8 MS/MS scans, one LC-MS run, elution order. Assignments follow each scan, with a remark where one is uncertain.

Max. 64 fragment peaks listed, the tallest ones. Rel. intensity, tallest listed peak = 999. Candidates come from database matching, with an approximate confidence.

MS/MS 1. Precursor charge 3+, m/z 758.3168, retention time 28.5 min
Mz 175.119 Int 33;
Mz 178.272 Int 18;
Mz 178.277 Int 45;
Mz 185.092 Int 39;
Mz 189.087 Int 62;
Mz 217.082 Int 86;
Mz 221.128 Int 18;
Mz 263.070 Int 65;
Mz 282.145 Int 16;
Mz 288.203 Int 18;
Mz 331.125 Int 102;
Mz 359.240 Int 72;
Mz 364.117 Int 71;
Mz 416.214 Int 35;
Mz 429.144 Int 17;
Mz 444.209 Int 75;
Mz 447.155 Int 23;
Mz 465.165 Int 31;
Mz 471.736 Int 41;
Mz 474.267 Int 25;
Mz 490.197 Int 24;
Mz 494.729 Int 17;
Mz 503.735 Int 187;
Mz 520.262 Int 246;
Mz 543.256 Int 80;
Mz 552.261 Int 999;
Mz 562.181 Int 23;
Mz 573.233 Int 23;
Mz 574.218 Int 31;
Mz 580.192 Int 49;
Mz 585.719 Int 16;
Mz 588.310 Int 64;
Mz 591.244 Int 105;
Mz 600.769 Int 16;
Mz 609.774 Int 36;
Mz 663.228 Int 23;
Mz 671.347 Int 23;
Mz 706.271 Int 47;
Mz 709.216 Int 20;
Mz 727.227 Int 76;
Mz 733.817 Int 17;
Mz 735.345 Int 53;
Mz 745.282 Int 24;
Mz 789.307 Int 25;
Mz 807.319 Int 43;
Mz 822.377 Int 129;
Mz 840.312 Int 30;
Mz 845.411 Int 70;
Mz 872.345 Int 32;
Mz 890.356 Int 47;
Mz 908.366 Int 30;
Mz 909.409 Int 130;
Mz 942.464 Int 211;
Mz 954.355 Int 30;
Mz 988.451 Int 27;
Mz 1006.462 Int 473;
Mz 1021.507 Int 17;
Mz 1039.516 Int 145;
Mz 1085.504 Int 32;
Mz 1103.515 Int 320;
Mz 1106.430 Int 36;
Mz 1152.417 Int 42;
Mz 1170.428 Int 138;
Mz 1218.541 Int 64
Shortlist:
1) SENLM[Dioxidation]DTTMDPPSSM[Oxidation]NDALR [tentative]
2) SENLMDTTM[Dioxidation]DPPSSM[Oxidation]NDALR [speculative]
The fragments leave the site open.
Fragment ions (top candidate): y1 = 175.119, int. PS = 185.092, a2 = 189.087, b2 = 217.082, int. PPS = 282.145, y2 = 288.203, b3 = 331.125, y3 = 359.240, a4 = 416.214, b4 = 444.209, y9-CH4SO^2 = 471.736, y4 = 474.267, y9-H2O^2 = 494.729, y9^2 = 503.735, y10-CH4SO^2 = 520.262, y10-H2O^2 = 543.256, y10^2 = 552.261, y5 = 588.310, y11-H2O^2 = 600.769, y11^2 = 609.774, y6-CH4SO = 671.347, y6 = 735.345, y7 = 822.377, y8-CH4SO = 845.411, y8 = 909.409, y9-CH4SO = 942.464, y9-H2O = 988.451, y9 = 1006.462, y10-CH4SO = 1039.516, y10-H2O = 1085.504, y10 = 1103.515, b10-H2O = 1152.417, b10 = 1170.428, y11 = 1218.541

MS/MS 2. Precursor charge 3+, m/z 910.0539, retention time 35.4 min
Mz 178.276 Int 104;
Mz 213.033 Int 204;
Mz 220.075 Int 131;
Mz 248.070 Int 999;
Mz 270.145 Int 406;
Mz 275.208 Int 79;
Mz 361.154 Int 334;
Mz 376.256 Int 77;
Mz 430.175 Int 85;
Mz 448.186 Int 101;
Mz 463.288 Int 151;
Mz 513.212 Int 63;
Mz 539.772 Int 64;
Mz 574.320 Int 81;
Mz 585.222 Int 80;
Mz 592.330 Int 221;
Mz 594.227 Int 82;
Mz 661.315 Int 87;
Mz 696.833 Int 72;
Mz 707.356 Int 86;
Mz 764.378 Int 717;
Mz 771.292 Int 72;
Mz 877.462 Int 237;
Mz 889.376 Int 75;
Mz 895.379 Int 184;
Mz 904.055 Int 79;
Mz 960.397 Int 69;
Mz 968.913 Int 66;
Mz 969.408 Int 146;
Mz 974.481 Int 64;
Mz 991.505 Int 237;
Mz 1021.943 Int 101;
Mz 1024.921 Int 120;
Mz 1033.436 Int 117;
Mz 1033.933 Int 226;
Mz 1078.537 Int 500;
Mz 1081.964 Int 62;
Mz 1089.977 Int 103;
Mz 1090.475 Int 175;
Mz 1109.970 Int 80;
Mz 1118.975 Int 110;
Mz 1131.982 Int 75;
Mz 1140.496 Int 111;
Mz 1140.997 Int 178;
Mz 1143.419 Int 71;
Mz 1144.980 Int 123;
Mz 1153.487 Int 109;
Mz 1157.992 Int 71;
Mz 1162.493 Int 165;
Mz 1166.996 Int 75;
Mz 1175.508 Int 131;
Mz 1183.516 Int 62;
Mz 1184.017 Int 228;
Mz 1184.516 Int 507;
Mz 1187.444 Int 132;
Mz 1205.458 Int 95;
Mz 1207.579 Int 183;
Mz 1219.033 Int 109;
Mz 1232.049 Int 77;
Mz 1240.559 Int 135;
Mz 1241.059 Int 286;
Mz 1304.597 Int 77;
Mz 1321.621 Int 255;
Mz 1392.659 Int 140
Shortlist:
1) SC[Carbamidomethyl]LSTIESESSMANESNIGDESTKK, carrying an aluminium ion in place of three protons (+23.958 Da) at an undetermined site [good]
Fragment ions: a2 = 220.075, b2 = 248.070, y2 = 275.208, b3 = 361.154, y3 = 376.256, b4-H2O = 430.175, b4 = 448.186, y4 = 463.288, y10^2 = 539.772, y5-H2O = 574.320, y5 = 592.330, y12^2 = 661.315, y13^2 = 696.833, y6 = 707.356, y7 = 764.378, y8 = 877.462, precursor-H2O^3 = 904.055, y9-NH3 = 974.481, y9 = 991.505, y19-H2O^2 = 1024.921, y10 = 1078.537, y20^2 = 1090.475, y21-H2O^2 = 1131.982, y21^2 = 1140.997, y22-H2O^2 = 1175.508, y22^2 = 1184.516, b11-H2O = 1187.444, b11 = 1205.458, y11 = 1207.579, y23-H2O^2 = 1232.049, y12-NH3 = 1304.597, y12 = 1321.621, y13 = 1392.659

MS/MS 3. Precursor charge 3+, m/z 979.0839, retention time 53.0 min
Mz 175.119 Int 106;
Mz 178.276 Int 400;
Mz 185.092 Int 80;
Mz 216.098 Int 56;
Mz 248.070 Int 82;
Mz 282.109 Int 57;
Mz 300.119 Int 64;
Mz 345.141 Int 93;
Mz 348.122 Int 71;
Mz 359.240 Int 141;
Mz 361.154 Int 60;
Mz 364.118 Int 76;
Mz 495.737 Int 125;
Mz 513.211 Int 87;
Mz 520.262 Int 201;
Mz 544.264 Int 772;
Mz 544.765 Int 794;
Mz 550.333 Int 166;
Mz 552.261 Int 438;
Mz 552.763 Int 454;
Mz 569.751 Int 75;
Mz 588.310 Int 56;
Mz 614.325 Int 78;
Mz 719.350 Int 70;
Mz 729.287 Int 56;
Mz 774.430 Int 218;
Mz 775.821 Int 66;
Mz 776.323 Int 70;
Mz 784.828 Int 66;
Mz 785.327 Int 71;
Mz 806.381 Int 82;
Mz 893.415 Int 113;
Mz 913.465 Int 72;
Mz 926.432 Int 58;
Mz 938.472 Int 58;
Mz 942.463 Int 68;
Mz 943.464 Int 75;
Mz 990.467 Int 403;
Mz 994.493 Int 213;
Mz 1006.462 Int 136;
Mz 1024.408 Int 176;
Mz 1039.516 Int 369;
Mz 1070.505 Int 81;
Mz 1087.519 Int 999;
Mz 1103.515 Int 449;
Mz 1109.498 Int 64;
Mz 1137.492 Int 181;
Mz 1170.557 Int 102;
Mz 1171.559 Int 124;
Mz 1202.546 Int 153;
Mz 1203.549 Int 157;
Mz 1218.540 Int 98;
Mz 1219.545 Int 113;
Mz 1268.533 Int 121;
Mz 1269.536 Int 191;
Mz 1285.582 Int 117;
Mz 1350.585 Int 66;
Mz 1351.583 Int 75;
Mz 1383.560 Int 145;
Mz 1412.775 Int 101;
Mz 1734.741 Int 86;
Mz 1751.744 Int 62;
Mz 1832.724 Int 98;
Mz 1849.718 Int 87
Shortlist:
1) TNEIRS[Phospho]ENLMDTTM[Oxidation]DPPSSMNDALR isolated at M+1 [firm]
Fragment ions: y1 = 175.119, int. PS = 185.092, b2 = 216.098, b3 = 345.141, int. MDT = 348.122, y3 = 359.240, int. TM[Oxidation]D = 364.118, y9^2 = 495.737, b9-H3PO4^2 = 520.262, y10^2 = 544.264, y10^2 iso1 = 544.765, y5 = 588.310, b5 = 614.325, y6 = 719.350, y7 = 806.381, y8 = 893.415, b8-H3PO4 = 926.432, y9 = 990.467, b8 = 1024.408, b9-H3PO4 = 1039.516, y10 = 1087.519, a9 = 1109.498, b9 = 1137.492, b10-H3PO4 = 1170.557, b10-H3PO4 iso1 = 1171.559, y11 = 1202.546, y11 iso1 = 1203.549, b10 = 1268.533, b10 iso1 = 1269.536, b11-H3PO4 = 1285.582, b11 = 1383.560

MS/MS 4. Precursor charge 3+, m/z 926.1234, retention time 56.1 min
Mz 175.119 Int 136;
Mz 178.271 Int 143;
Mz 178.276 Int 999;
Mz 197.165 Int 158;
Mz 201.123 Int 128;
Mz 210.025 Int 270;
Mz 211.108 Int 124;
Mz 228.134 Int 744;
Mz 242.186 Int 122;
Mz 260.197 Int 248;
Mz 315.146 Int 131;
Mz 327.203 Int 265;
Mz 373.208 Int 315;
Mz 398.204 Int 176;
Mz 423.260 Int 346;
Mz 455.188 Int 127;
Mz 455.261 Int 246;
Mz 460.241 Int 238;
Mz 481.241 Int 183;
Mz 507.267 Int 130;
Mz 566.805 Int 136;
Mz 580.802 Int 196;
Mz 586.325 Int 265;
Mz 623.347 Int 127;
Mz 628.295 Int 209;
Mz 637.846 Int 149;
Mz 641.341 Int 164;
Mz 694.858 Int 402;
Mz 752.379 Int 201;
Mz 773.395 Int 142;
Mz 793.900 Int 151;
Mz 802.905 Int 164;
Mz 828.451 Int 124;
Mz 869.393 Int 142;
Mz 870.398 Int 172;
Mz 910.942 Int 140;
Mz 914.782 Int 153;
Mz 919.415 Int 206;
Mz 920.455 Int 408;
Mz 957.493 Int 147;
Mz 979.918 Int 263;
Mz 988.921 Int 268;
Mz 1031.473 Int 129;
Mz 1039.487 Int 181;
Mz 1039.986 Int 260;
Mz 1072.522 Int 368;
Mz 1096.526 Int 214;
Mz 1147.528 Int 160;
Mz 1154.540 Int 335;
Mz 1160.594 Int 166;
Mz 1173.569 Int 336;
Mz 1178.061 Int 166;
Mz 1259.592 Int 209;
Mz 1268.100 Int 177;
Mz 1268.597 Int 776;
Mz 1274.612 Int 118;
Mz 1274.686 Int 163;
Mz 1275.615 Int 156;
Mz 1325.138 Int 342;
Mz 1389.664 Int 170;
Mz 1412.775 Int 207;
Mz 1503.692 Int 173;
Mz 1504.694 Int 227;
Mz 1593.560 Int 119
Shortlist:
1) KILDEREEFIN[Deamidated]NTTDEELYYIK [good]
Fragment ions: b2 = 242.186, y2 = 260.197, y3 = 423.260, b8^2 = 507.267, b9^2 = 580.802, y4 = 586.325, b11^2 = 694.858, y6 = 828.451, precursor-NH3^3 = 920.455, y7 = 957.493, b17^2 = 1039.487, b17^2 iso1 = 1039.986, y8 = 1072.522, b9 = 1160.594, y9 = 1173.569, y20-NH3^2 = 1259.592, y20^2 = 1268.100, y10 = 1274.612, y10 iso1 = 1275.615, y12 = 1503.692, y12 iso1 = 1504.694

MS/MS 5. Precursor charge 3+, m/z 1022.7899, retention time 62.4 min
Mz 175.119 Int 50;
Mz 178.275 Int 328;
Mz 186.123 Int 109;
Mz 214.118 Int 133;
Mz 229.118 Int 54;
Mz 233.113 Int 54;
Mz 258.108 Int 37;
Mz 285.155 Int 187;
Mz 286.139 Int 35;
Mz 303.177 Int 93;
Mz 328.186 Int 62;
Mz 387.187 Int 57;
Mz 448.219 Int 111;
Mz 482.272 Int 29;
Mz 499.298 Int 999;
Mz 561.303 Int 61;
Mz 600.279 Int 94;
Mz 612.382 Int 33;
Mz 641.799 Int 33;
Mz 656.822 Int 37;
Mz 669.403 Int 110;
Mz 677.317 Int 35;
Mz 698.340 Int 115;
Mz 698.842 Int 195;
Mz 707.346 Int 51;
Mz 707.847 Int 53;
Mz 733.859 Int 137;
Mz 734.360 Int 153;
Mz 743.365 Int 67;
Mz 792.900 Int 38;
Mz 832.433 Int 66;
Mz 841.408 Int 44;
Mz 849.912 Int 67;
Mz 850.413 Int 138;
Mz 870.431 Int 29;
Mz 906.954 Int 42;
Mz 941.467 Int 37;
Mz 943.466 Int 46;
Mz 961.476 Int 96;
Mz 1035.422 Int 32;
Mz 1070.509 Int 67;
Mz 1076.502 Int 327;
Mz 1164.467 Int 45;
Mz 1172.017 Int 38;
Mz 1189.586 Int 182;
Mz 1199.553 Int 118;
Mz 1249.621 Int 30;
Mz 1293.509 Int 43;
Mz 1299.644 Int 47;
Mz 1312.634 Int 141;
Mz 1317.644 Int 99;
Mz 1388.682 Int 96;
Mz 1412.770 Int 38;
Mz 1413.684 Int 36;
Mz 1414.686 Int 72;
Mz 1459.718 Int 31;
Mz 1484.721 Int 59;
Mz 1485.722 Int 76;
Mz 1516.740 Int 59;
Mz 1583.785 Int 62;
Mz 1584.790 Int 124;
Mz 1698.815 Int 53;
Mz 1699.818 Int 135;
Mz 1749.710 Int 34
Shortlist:
1) NVAYIDDEDEEQEGAAQLDEM[Dioxidation]GLPVQR [good]
Fragment ions: y1 = 175.119, a2 = 186.123, b2 = 214.118, int. ID = 229.118, int. EQ = 258.108, b3 = 285.155, y2 = 303.177, b4 = 448.219, y4-NH3 = 482.272, y4 = 499.298, b5 = 561.303, y5 = 612.382, y6 = 669.403, y7 = 832.433, y8-H2O = 943.466, y8 = 961.476, b9 = 1035.422, y9 = 1076.502, b10 = 1164.467, y10 = 1189.586, b11 = 1293.509, y11-H2O = 1299.644, y11 = 1317.644, y12 = 1388.682, y13 = 1459.718, y14 = 1516.740, b16 = 1749.710

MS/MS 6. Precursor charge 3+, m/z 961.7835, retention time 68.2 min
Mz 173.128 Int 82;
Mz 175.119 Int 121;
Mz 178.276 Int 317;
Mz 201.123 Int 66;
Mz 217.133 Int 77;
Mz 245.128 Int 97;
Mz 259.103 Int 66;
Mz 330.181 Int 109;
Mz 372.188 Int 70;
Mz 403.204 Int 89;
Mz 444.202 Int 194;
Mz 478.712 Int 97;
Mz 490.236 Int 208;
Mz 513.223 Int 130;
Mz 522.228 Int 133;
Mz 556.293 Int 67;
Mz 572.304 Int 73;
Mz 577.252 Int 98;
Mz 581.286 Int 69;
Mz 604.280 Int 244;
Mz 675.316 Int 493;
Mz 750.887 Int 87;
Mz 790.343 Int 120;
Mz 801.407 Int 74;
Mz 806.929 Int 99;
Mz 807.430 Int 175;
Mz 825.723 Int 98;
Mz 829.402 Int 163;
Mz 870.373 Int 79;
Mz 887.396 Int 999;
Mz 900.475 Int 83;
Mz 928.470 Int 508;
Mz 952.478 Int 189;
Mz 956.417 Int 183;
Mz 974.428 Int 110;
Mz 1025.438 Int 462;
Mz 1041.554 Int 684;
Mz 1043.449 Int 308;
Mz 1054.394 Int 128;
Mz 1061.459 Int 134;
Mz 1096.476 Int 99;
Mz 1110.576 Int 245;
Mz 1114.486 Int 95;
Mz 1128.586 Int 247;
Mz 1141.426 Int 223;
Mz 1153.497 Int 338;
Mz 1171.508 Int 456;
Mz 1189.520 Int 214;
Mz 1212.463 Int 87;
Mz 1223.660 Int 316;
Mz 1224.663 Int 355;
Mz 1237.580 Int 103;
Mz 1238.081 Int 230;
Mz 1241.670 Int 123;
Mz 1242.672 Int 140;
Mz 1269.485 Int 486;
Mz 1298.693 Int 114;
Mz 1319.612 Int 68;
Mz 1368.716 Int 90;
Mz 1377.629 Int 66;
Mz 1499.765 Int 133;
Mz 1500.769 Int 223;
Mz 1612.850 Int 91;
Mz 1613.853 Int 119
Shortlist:
1) ISFLAC[Carbamidomethyl]HVISIGSNIGASS[Phospho]PDANSNNR isolated at M+2 [firm]
Fragment ions: a2 = 173.128, y1 = 175.119, b2 = 201.123, int. GSN = 259.103, b3-H2O = 330.181, int. IGSN = 372.188, y3 = 403.204, y8^2 = 444.202, y9-H3PO4^2 = 478.712, y4 = 490.236, y10-H3PO4^2 = 522.228, y5 = 604.280, y6 = 675.316, y7 = 790.343, a7 = 801.407, b15^2 = 806.929, b15^2 iso1 = 807.430, b7 = 829.402, y8-NH3 = 870.373, y8 = 887.396, a8 = 900.475, b8 = 928.470, y9-H3PO4 = 956.417, b9 = 1041.554, y10-H3PO4 = 1043.449, y9 = 1054.394, b10-H2O = 1110.576, y11-H3PO4 = 1114.486, b10 = 1128.586, y10 = 1141.426, y12-H3PO4 = 1171.508, y11 = 1212.463, b11-H2O = 1223.660, b11-H2O iso1 = 1224.663, b11 = 1241.670, b11 iso1 = 1242.672, y12 = 1269.485, b12 = 1298.693, b14 = 1499.765, b14 iso1 = 1500.769, b15 = 1612.850, b15 iso1 = 1613.853

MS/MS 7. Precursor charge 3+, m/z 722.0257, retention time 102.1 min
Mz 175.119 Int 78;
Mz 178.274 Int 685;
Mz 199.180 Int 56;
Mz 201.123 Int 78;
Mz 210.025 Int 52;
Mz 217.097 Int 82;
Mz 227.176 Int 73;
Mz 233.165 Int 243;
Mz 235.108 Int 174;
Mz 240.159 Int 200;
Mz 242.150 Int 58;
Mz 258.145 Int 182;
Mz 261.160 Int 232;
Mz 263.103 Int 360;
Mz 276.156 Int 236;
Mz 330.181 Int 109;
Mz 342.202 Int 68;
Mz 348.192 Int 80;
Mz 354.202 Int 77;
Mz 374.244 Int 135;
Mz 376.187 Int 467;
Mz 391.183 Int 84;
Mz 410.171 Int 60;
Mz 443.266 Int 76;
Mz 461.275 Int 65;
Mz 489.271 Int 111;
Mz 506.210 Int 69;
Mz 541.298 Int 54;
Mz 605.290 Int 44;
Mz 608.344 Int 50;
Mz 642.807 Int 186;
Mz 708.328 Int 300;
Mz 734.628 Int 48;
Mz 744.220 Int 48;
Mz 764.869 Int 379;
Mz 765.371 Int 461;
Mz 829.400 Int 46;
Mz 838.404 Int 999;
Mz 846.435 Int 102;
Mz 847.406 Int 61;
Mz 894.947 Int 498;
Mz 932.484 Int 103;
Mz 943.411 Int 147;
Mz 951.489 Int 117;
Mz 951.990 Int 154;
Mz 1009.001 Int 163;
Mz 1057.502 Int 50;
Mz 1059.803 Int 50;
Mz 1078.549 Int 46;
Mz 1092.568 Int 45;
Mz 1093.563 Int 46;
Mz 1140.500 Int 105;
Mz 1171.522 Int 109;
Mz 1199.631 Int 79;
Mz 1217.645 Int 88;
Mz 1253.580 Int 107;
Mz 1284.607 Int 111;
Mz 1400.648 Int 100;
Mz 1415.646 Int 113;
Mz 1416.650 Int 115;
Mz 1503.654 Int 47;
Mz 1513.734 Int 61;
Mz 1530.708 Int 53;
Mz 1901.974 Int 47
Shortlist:
1) FDILFLMLDIPSRD[Dehydrated]DDEK [tentative]
2) FDILFLMLDIPS[Dehydrated]RDDDEK [speculative]
The fragments leave the site open.
Fragment ions (top candidate): int. IL-CO = 199.180, int. IL = 227.176, int. LF-CO = 233.165, a2 = 235.108, y2-H2O = 258.145, int. LF = 261.160, b2 = 263.103, y2 = 276.156, int. DIL = 342.202, a3 = 348.192, int. ILF = 374.244, b3 = 376.187, y3 = 391.183, a4 = 461.275, b4 = 489.271, y4 = 506.210, y11^2 = 642.807, y12^2 = 708.328, y13^2 = 764.869, y13^2 iso1 = 765.371, y14-H2O^2 = 829.400, y14^2 = 838.404, y15^2 = 894.947, y8 = 943.411, y16^2 = 951.489, y16^2 iso1 = 951.990, y17^2 = 1009.001, y10 = 1171.522, y11 = 1284.607, y12 = 1415.646, y12 iso1 = 1416.650, y16 = 1901.974

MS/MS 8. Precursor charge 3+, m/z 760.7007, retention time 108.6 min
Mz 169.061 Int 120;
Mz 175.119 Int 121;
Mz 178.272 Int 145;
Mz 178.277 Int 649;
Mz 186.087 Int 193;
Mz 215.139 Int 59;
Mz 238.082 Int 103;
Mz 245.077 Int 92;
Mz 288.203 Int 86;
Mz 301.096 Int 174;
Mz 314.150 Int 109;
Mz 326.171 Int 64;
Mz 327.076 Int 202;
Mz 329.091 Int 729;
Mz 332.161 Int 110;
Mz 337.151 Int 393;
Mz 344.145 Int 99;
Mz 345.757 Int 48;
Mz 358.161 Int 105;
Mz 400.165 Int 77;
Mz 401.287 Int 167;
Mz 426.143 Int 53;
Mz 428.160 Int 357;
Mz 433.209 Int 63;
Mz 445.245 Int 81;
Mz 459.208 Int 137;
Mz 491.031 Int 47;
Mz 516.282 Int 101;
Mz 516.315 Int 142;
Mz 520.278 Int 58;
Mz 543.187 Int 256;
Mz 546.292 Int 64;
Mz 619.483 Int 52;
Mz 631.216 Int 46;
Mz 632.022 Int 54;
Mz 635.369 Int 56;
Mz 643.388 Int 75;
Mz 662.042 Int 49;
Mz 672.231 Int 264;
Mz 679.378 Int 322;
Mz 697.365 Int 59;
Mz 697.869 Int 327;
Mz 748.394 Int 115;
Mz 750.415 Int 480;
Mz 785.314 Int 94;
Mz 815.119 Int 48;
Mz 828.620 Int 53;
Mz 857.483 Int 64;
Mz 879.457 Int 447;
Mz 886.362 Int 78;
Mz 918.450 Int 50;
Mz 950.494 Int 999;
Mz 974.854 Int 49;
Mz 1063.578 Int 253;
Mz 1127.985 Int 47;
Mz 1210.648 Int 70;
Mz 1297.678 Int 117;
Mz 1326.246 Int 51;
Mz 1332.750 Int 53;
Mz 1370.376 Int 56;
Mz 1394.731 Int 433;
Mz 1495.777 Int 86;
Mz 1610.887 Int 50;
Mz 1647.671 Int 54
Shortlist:
1) AN[Ammonia-loss]C[Carbamidomethyl]VDEITPSFIAEAYDLLR [fair]
Fragment ions: b2 = 169.061, y1 = 175.119, int. IT = 215.139, int. DE = 245.077, y2 = 288.203, a3 = 301.096, int. PSF-H2O = 314.150, b3 = 329.091, int. PSF = 332.161, int. VDE = 344.145, int. DEI = 358.161, a4 = 400.165, y3 = 401.287, b4 = 428.160, int. TPSF = 433.209, int. PSFI = 445.245, int. DEIT = 459.208, int. PSFIA = 516.282, y4 = 516.315, b5 = 543.187, b6 = 672.231, y5 = 679.378, y12^2 = 697.869, y13^2 = 748.394, y6 = 750.415, b7 = 785.314, y7 = 879.457, b8 = 886.362, y16-NH3^2 = 918.450, y8 = 950.494, y9 = 1063.578, y10 = 1210.648, y11 = 1297.678, y12 = 1394.731, y13 = 1495.777

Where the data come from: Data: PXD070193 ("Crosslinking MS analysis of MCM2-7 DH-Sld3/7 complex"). Origin (species): Saccharomyces cerevisiae. The sample: run type: fraction series; material: purified MCM2-7 double hexamer-Sld3/Sld7 protein complex; treatment: BS3 crosslinking; dose: 5 mM BS3; extract: tryptic peptides, size exclusion enriched crosslinked peptides; fraction: SEC fraction 8. The peptides come from proteins digested with trypsin. The measurements were made on Orbitrap Fusion Lumos.